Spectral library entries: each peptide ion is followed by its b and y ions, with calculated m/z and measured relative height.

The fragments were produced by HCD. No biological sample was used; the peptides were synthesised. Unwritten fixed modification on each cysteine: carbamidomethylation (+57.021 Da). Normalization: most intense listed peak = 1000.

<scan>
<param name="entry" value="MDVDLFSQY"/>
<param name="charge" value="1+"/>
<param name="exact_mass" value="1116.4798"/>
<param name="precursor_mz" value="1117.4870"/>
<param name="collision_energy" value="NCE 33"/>
<mz_values>247.075 310.140 346.143 397.172 461.170 544.240 574.254 721.323 808.355</mz_values>
<intensity_values>380 140 190 90 1000 60 340 110 50</intensity_values>
<ann>"b2" "y2" "b3" "y3" "b4" "y4" "b5" "b6" "b7"</ann>
</scan>

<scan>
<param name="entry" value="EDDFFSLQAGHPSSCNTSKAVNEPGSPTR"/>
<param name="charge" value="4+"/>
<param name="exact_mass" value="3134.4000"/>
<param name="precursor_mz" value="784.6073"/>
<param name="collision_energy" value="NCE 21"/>
<mz_values>245.077 307.666 360.104 507.172 614.326 630.299 654.241 675.985 694.992 718.671 743.368 760.339 761.357 799.052 828.063 857.411 877.086 926.108 944.945 956.480 964.451 1002.793 1041.985</mz_values>
<intensity_values>50 30 80 70 70 30 60 30 130 260 20 10 340 320 1000 20 680 110 90 20 160 10 20</intensity_values>
<ann>"b2" "y6++" "b3" "b4" "y6" "y18+++" "b5" "y19+++" "y20+++" "y21+++" "y7" "b21+++" "y22+++" "y23+++" "y24+++" "y8" "y25+++" "y26+++" "y18++" "y9" "y27+++" "y28+++" "y20++"</ann>
</scan>

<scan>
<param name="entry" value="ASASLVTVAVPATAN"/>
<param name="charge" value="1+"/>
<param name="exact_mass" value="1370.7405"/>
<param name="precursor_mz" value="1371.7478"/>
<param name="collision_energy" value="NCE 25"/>
<mz_values>305.146 317.146 430.230 473.235 529.298 572.304 630.346 643.341 729.414 742.409 800.451 843.457 899.520 996.572 1067.609 1168.657 1239.694</mz_values>
<intensity_values>20 10 71 1000 204 245 122 112 296 31 775 61 592 10 31 20 20</intensity_values>
<ann>"y3" "b4" "b5" "y5" "b6" "y6" "b7" "y7" "b8" "y8" "b9" "y9" "b10" "b11" "b12" "b13" "b14"</ann>
</scan>